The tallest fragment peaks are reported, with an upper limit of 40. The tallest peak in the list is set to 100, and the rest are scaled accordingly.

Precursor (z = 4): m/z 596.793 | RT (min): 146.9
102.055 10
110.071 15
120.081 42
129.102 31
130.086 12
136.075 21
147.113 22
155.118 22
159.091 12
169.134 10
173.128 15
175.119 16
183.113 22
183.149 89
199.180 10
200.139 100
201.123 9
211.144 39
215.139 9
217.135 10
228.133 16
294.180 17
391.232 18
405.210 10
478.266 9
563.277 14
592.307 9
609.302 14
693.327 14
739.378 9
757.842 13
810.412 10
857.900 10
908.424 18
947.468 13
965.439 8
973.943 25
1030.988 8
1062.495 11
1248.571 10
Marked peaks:
ion	m/z
y1 +K	147.113
y2 +F	294.180
y3 +P	391.232
y4 +S	478.266
y5 +N	592.307
y6 +F	739.378
y7 +A	810.412
y8 +H	947.468
y9 +D	1062.495
y10 +W	1248.571
y11++ +H	693.327
y12++ +E	757.842
y14++ +SI	857.900
y15++ +T	908.424
y16++ +M	973.943
b2 +NL	228.133
y1-H2O	129.102
y1-NH3	130.086
y16-NH3++	965.439
a2	200.139
internal SI-CO	173.128
internal SI-H2O	183.113
internal LP-CO	183.149
internal SI	201.123
internal LP	211.144
immonium E	102.055
immonium H	110.071
immonium F	120.081
immonium W	159.091
Plausible peptides:
#1 NLPIMTSIEHWDHAFNSPFK (possible)
#2 NLPIMTSLEHWDHAFNSPFK (possible)
These differ only by I and L, which have the same mass.

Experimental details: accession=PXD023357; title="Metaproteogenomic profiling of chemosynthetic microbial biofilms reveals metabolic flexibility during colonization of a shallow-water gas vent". Peptides were produced with trypsin as the protease.